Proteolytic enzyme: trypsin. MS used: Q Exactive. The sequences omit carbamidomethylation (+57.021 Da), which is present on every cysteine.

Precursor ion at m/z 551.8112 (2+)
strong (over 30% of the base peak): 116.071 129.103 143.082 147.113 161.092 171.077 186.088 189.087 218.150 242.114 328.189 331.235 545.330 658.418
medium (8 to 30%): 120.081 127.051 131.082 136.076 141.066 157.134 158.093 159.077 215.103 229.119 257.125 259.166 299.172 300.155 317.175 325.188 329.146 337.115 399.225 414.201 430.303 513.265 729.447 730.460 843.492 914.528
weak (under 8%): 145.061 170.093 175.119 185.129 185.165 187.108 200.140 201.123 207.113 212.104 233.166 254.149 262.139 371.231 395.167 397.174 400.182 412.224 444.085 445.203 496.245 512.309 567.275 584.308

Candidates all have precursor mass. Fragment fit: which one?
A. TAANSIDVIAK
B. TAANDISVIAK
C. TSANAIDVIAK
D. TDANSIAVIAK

C = TSANAIDVIAK. b and y ions matched to peaks: 7 for A, 5 for B, 11 for C and 4 for D.

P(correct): 99%
Assigned peaks: {"171.077": "b2-18", "161.092": "a2", "129.103": "y1-18", "218.150": "y2", "545.330": "y5", "189.087": "b2", "186.088": "AN internal", "328.189": "IDV internal", "242.114": "b3-18", "658.418": "y6", "331.235": "y3", "147.113": "y1", "430.303": "y4", "399.225": "AIDV internal", "843.492": "y8", "257.125": "ANA internal", "131.082": "SA-28 internal", "729.447": "y7", "300.155": "AID internal", "141.066": "SA-18 internal", "414.201": "NAID internal", "215.103": "DV internal", "914.528": "y9", "158.093": "AN-28 internal", "159.077": "SA internal", "229.119": "ID internal", "299.172": "NAI internal", "157.134": "AI-28 internal", "200.140": "y2-18", "187.108": "DV-28 internal", "201.123": "y2-17", "185.129": "AI internal", "445.203": "b5"}